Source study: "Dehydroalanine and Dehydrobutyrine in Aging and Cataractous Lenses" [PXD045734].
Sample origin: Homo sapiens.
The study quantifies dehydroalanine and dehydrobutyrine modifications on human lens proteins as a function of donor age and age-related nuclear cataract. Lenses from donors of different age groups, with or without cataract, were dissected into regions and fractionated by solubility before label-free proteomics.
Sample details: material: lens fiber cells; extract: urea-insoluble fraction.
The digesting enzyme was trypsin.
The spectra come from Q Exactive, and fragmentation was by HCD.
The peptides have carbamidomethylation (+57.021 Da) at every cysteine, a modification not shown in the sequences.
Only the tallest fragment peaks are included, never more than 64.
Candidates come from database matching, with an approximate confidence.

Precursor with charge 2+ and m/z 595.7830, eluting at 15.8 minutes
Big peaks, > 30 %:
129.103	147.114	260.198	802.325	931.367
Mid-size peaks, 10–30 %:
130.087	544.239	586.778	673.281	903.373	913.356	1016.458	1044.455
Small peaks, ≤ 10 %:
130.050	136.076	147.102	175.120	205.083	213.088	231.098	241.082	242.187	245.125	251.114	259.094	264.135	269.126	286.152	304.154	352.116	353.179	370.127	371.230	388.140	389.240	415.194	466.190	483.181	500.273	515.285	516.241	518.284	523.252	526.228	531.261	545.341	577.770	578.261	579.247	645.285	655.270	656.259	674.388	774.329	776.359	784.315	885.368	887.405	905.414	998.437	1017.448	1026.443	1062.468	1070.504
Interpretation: EREEEEQ(deam)LK, probability 0.99
Formula: C48H79N13O22
Bonds covered: 8 of 8
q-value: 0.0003
Source protein: Gap junction alpha-3 protein (GJA3, Q9Y6H8)
Taxon: Homo sapiens
Precursor neutral mass: 1189.551 Da
Residues the ladder does not order: none
Identified fragments: 931.367: b7 | 147.114: y1 | 802.325: b6 | 260.198: y2 | 129.103: y1-H2O | 903.373: a7 | 130.087: y1-NH3 | 1044.455: b8 | 1016.458: a8 | 673.281: b5 | 586.778: p-H2O++ | 913.356: b7-H2O | 544.239: b4 | 531.261: y8++ | 774.329: a6 | 784.315: b6-H2O | 241.082: int EE-H2O | 518.284: y4 | 259.094: int EE | 371.230: y3-H2O | 1026.443: b8-H2O | 269.126: b2-NH3 | 655.270: b5-H2O | 389.240: y3 | 242.187: y2-H2O | 905.414: y7 | 415.194: b3 | 286.152: b2 | 388.140: int EEE | 516.241: a4 | 645.285: a5 | 887.405: y7-H2O | 231.098: int EE-CO | 656.259: b5-NH3 | 370.127: int EEE-H2O | 526.228: b4-H2O | 466.190: b7++ | 500.273: y4-H2O